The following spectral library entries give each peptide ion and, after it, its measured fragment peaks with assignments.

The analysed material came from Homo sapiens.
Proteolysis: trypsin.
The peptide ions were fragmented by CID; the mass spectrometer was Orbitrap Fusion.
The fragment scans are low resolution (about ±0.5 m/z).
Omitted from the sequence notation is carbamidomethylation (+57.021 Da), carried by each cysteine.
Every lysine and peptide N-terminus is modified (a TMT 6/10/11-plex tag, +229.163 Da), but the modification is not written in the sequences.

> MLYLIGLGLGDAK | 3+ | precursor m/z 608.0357
367.37 <13>,
376.22 <27> y1,
423.94 <5>,
425.26 <6>,
447.26 <13> y2,
460.74 <6> b6^2,
481.72 <6>,
482.41 <6>,
488.32 <3>,
489.40 <5>,
517.43 <19> b7^2,
531.62 <23>,
545.20 <7>,
545.99 <100> b8^2,
562.25 <18> y3,
563.42 <3> y3 M+1,
588.25 <27>,
590.11 <5>,
591.16 <4>,
593.19 <4>,
601.99 <4>,
619.45 <41> y4,
627.26 <17>,
627.99 <21>,
630.94 <26> b10^2,
669.74 <8>,
684.21 <20>,
685.31 <14>,
688.39 <9> b11^2,
714.53 <5> y5-H2O,
724.05 <38> b12^2,
733.63 <8>,
750.34 <6> b4,
789.69 <8> y6,
791.75 <3>,
848.73 <12>,
863.54 <8> b5,
920.62 <6> b6,
1033.86 <7> b7,
1090.71 <8> b8
Certainty: 99%